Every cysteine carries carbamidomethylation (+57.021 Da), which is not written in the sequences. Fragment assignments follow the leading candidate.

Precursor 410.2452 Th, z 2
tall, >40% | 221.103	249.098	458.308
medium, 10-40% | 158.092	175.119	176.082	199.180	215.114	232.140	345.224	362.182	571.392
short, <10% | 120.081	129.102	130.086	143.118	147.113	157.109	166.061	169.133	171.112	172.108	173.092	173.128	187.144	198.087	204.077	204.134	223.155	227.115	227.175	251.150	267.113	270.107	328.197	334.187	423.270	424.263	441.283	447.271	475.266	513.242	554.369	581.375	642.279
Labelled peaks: 175.119 y1 +R, 345.224 y3 +GL, 458.308 y4 +L, 571.392 y5 +L, 249.098 b2 +[-17.0265]-QH, 362.182 b3 +L, 475.266 b4 +L, 157.109 y1-H2O, 158.092 y1-NH3, 328.197 y3-NH3, 441.283 y4-NH3, 554.369 y5-NH3, 221.103 a2, 334.187 a3, 447.271 a4, 143.118 int(LG-CO), 171.112 int(LG), 199.180 int(LL-CO), 223.155 int(HL-CO), 227.175 int(LL), 251.150 int(HL)
Leading candidate: [-17.0265]-QHLLGLR (confident, 98%)
PTMs: cyclisation to pyroglutamate on the N-terminus; Mass error: -0.5 ppm; Intensity explained: 80%; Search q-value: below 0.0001; Source protein: Putative DEAH ATP-dependent helicase (A0A1L5JQ20); Location: 358-364; Species: Proteus mirabilis; Measured neutral mass: 818.476 Da; Order not shown by the fragments: Q1-H2, G5-L6

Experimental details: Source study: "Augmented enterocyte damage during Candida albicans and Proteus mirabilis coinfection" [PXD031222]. The study's record names Candida albicans and Proteus mirabilis HI4320. Conditions of this sample: strain: HI4320; medium: KBM cell culture medium; treatment: none (unconditioned medium); time: 5 h. The peptides result from digestion with trypsin. Instrument = Q Exactive HF.